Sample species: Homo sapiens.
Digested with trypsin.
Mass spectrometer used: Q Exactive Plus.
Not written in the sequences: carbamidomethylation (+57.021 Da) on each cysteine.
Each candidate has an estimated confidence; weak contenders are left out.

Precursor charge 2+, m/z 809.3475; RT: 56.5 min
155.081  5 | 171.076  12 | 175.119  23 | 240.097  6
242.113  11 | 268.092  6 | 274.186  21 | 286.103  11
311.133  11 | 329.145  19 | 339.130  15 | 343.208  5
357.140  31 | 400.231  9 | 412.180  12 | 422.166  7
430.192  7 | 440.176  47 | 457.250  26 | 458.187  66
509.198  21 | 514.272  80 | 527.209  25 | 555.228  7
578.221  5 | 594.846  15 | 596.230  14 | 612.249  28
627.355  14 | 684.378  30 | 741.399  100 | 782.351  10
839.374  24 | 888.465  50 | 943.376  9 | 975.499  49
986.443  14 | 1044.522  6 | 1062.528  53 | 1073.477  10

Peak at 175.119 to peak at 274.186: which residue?
The residue mass of valine (V) is 99.068, which matches the gap of 99.067.

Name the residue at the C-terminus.
Arginine, R.

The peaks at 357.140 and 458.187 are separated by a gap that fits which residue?
The separation is 101.047, consistent with threonine (T) at residue mass 101.048.

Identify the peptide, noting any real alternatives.
(pyro)-QSSATSSFGGLGGGS(ph)VR
Probability correct: 99%

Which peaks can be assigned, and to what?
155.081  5 ? | 171.076  12 a2 | 175.119  23 y1 | 240.097  6 ?
242.113  11 ? | 268.092  6 b3-H2O | 274.186  21 y2 | 286.103  11 b3
311.133  11 ? | 329.145  19 a4 | 339.130  15 b4-H2O | 343.208  5 y3-H3PO4
357.140  31 b4 | 400.231  9 y4-H3PO4 | 412.180  12 ? | 422.166  7 ?
430.192  7 a5 | 440.176  47 b5-H2O | 457.250  26 y5-H3PO4 | 458.187  66 b5
509.198  21 ? | 514.272  80 y6-H3PO4 | 527.209  25 b6-H2O | 555.228  7 y5
578.221  5 ? | 594.846  15 ? | 596.230  14 ? | 612.249  28 y6
627.355  14 y7-H3PO4 | 684.378  30 y8-H3PO4 | 741.399  100 y9-H3PO4 | 782.351  10 y8
839.374  24 y9 | 888.465  50 y10-H3PO4 | 943.376  9 ? | 975.499  49 y11-H3PO4
986.443  14 y10 | 1044.522  6 ? | 1062.528  53 y12-H3PO4 | 1073.477  10 y11

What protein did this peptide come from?
Keratin, type I cytoskeletal 19 (KRT19, P08727), residues 8 to 24.

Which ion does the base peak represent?
mz=741.399; ion=y9-H3PO4; description=the last 9 residues (GGLGGGSVR), charge 1+ after loss of phosphoric acid

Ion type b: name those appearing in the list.
b3, b4 and b5.